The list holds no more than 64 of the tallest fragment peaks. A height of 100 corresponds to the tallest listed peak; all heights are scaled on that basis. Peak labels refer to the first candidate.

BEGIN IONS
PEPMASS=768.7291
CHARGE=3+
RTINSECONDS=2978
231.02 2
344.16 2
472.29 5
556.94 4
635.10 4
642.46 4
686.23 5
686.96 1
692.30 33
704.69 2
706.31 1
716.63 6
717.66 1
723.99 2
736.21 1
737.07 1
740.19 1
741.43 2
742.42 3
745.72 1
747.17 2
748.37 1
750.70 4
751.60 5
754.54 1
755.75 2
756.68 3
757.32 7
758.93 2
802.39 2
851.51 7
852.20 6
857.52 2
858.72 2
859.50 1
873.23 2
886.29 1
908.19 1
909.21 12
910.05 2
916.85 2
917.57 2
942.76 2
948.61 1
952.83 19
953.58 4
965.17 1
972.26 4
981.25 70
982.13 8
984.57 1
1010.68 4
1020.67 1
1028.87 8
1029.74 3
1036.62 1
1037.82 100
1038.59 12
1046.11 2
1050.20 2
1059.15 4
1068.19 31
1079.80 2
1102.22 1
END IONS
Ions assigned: y20 2+ = 1037.82 | y19 2+ = 981.25 | y20 3+ = 692.30 | y18 2+ = 952.83 | y17 2+ = 909.21 | y20-H2O 2+ or y20-NH3 2+ = 1028.87 | y13 2+ = 716.63 | y4 = 472.29 | y6 = 642.46 | y12 2+ = 635.10 | y10 2+ = 556.94 | b2 = 231.02 | y7 = 741.43
Peptide: TELGSDGNVYGVKDQVGIPLDK
Certainty: very high, 99%
Elemental formula: C100H162N26O36
Calculated mass: 2303.1645 Da
Stretches of unproven order: T1-E2, D6-V9, G11-V12, K13-Q15, G17-I18, P19-K22

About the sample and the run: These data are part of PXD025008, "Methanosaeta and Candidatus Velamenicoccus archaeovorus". Experimental condition: run type: fraction series; organism: Methanosaeta and Candidatus Velamenicoccus archaeovorus (enrichment culture); material: cells; medium: methanogenic medium with limonene as carbon source; fraction: gel slice 10. The enzyme used for digestion was trypsin. These are CID spectra acquired on LTQ Orbitrap Velos. Fragment masses are of low resolution, good to about 0.5 m/z.